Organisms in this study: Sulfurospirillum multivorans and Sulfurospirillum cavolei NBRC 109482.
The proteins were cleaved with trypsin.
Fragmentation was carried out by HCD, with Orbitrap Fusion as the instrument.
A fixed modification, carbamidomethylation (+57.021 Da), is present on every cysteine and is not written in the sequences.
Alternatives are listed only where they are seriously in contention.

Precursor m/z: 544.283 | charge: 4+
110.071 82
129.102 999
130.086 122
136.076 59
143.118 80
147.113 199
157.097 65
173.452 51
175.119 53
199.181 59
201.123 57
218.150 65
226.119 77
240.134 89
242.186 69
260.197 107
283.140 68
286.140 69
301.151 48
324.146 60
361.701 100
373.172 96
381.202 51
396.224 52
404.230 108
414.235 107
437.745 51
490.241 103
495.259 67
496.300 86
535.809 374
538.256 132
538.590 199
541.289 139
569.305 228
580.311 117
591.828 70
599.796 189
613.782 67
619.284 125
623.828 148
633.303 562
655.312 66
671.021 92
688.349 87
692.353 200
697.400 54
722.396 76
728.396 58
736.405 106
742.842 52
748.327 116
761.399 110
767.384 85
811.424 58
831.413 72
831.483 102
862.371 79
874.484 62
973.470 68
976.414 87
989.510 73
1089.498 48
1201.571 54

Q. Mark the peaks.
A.
147.113: y1
633.303: y6
761.399: y7
381.202: y7++
874.484: y8
437.745: y8++
989.510: y9
495.259: y9++
580.311: y11++
623.828: y12++
688.349: y13++
767.384: y15++
831.413: y16++
692.353: y20+++
157.097: b2
728.396: b7
130.086: y1-NH3
569.305: y6-CH4SO
697.400: y7-CH4SO
591.828: y12-CH4SO++
811.424: b16-NH3++
129.102: a2
242.186: int. KI
286.140: int. GLD
301.151: int. GDK
373.172: int. SGLD
414.235: int. GDKI

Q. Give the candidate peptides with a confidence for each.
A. VGDKIQSAESGLDIKPGNAM(ox)K [98%]

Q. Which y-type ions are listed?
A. y1, y6, y7, y8, y9, y11, y12, y13, y15, y16 and y20.